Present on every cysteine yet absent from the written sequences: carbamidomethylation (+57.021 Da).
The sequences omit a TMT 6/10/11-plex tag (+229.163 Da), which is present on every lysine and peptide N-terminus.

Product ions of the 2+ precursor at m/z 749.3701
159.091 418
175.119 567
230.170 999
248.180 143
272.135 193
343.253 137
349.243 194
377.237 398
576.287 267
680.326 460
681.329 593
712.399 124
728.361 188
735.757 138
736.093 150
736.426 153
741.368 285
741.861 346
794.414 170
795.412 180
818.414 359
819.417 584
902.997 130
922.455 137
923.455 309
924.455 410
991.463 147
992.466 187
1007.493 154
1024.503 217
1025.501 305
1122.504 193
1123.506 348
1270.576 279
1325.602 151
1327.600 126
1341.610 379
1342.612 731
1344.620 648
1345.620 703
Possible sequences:
#1 FMGDIETWNR (prob. 90%)
Elemental formula: C64[13C]4H101N16[15N]O19S; Theoretical neutral mass: 1496.7285 Da; Precursor mass error: -1.9 ppm; Bond coverage: 4 of 9; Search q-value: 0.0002; Protein: threonine--tRNA ligase (CTHT_0048800, G0SB41); Species: Chaetomium thermophilum; Neutral mass: 1496.726 Da; Order taken from the database: M2-D4, I5-E6, T7-N9
Peak assignments:
imm. W: 159.091
y1: 175.119
cleaved tag: 230.170
y2-NH3: 272.135
a1: 349.243
b1: 377.237
y4: 576.287
b4: 680.326
y6: 818.414
b6: 922.455

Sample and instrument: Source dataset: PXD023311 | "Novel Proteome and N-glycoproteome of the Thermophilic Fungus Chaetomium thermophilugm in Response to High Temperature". The sample under study is from Thermochaetoides thermophila. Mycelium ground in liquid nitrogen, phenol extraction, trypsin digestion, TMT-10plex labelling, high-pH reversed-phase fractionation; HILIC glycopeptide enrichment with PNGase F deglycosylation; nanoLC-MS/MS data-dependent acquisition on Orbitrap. The sample: strain: CGMCC 3.17990; material: mycelium; medium: CCM medium; time: 3 days growth; temperature: 30, 50 and 55 °C mixed in one TMT set; fraction: 3. Digestion protease: trypsin. The fragmentation method was HCD, and the measurements were made on Q Exactive Plus.